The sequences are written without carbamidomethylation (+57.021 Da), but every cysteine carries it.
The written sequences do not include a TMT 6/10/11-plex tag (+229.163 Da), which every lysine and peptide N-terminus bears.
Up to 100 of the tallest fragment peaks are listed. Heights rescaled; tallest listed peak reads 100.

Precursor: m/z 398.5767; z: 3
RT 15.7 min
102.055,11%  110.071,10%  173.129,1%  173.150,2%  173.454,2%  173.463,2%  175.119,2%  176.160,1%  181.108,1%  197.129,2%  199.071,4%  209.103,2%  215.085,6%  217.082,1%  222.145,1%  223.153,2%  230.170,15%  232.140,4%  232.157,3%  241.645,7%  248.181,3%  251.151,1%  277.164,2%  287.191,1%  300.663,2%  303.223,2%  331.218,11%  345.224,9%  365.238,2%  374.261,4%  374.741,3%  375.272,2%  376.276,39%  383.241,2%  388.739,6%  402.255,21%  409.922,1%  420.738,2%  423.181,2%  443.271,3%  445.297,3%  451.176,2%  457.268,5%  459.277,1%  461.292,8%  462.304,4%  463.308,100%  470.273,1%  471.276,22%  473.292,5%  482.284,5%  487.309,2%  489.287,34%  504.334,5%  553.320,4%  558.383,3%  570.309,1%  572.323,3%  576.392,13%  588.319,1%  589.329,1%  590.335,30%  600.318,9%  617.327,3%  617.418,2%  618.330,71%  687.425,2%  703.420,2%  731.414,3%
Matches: {"TASELSK": "high, 99%"}
Modified residues: only the fixed ones; Formula: C46[13C]8H94N10[15N]2O17; Calculated mass: 1192.7069 Da; Mass error: +1.1 ppm; Share of listed intensity explained: 76%; Cleavages seen: 6 of 6; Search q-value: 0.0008; From protein: Outer dense fiber protein 2 (ODF2, Q5BJF6); Residues: 334-340; Taxon: Homo sapiens; Observed mass: 1192.708 Da
Assignments: imm. E = 102.055 | int. SE-H2O = 199.071 | int. SE = 217.082 | y2-H2O++ = 223.153 | intact tag = 230.170 | y2++ = 232.157 | a1 = 303.223 | b1 = 331.218 | a2 = 374.261 | y1 = 376.276 | b2 = 402.255 | y2-H2O = 445.297 | a3 = 461.292 | y2 = 463.308 | b3-H2O = 471.276 | b3 = 489.287 | y3-H2O = 558.383 | y3 = 576.392 | a4 = 590.335 | b4-H2O = 600.318 | b4 = 618.330 | y4-H2O = 687.425 | a5 = 703.420 | b5 = 731.414

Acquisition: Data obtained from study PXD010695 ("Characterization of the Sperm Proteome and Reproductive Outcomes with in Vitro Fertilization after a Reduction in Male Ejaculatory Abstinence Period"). This sample is of Homo sapiens origin. Proteins were digested with trypsin. Instrument: Orbitrap Fusion, HCD.